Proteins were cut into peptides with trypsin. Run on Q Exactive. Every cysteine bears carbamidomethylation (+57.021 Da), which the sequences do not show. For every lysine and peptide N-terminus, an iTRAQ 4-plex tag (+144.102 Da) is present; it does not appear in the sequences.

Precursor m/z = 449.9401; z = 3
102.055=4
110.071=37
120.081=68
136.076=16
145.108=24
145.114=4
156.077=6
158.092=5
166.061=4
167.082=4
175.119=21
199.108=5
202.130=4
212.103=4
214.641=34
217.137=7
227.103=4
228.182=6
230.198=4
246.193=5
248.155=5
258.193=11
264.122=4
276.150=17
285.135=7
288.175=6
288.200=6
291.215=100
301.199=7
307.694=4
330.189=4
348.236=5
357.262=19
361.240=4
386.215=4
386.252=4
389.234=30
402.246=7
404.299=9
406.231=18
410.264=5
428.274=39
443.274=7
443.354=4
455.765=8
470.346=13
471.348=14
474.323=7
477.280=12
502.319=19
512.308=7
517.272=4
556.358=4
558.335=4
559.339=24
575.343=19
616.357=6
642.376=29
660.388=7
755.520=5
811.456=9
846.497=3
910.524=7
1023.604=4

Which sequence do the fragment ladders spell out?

Charge 3+ and m/z 449.9401 put the neutral mass of the precursor at 1346.798 Da.

y series (read from the C-terminus; start 19.018, water plus a proton):
y1 291.215: +272.197 = K(+144.10)
y2 428.274: +137.059 = H
y3 575.343: +147.069 = F
y(n) 846.497: +271.154 = an unassigned stretch
How far from the last y ion to MH+? 501.31 = an unassigned stretch

From the N-terminus, the b series, with one proton (1.007) as its origin:
b1 276.150: +275.143 = M with the terminal +144.10
b2 389.234: +113.084 = L/I
b3 502.319: +113.085 = L/I
b4 559.339: +57.020 = G
b5 660.388: +101.049 = T

The complement of y 575.343 lies 113.08 from b 660.388: L/I

So the match is MLIGTIFHK, and its mass works out to 1346.799 Da. The masses do not tell L from I, so that choice is not read from the ladders.

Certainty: 99%
Explained peaks: 291.215 -> y(1); 428.274 -> y(2); 214.641 -> y(2)^2+; 575.343 -> y(3); 288.175 -> y(3)^2+; 846.497 -> y(6); 276.150 -> b(1); 389.234 -> b(2); 502.319 -> b(3); 559.339 -> b(4); 660.388 -> b(5); 410.264 -> y(2)-H2O; 642.376 -> b(5)-H2O; 248.155 -> a(1); 361.240 -> a(2); 474.323 -> a(3); 285.135 -> int FH; 110.071 -> imm(H); 120.081 -> imm(F); 145.108 -> cleaved tag